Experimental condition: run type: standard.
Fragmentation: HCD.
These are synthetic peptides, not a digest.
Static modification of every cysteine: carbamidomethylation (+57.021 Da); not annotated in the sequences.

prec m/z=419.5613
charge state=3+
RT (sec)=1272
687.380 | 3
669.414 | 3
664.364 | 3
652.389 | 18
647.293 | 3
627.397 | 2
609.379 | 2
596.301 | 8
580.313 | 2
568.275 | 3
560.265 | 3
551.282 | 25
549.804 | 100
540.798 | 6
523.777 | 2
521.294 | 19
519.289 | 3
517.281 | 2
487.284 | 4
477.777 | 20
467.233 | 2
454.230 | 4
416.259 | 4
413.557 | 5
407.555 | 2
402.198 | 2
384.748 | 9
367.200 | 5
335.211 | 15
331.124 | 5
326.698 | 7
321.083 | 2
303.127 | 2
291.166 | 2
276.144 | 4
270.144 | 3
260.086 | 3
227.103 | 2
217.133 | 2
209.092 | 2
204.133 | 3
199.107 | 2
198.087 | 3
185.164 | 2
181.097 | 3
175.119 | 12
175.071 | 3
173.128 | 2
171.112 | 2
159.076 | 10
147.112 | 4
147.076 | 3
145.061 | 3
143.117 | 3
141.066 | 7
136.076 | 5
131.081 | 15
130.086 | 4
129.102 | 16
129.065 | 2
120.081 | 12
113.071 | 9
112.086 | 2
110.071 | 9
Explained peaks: y1 at 175.119 | y4 at 416.259 | y6 at 669.414 | y6++ at 335.211 | y7++ at 384.748 | y9++ at 477.777 | y10++ at 521.294 | y11++ at 549.804 | b2 at 159.076 | b4 at 303.127 | y6-NH3 at 652.389 | y6-NH3++ at 326.698 | y11-H2O++ at 540.798 | b2-H2O at 141.066 | b3-H2O at 198.087 | a2 at 131.081 | prec-H2O+++ at 413.557 | AV-CO internal at 143.117 | GS internal at 145.061 | AV internal at 171.112 | GSD internal at 260.086 | GSDA internal at 331.124 | imm R-NH3 at 112.086
Best hit: GTGSDAVPRGLAR
Probability: 99%
Also possible: nothing close
Modifications: none
Elemental formula: C51H89N19O18
Monoisotopic mass: 1255.6633 Da
Precursor mass error: -1.0 ppm
Intensity explained: 61%
Precursor neutral mass: 1255.662 Da
Stretches of unproven order: G1-T2, D5-A6, P8-R9, G10-A12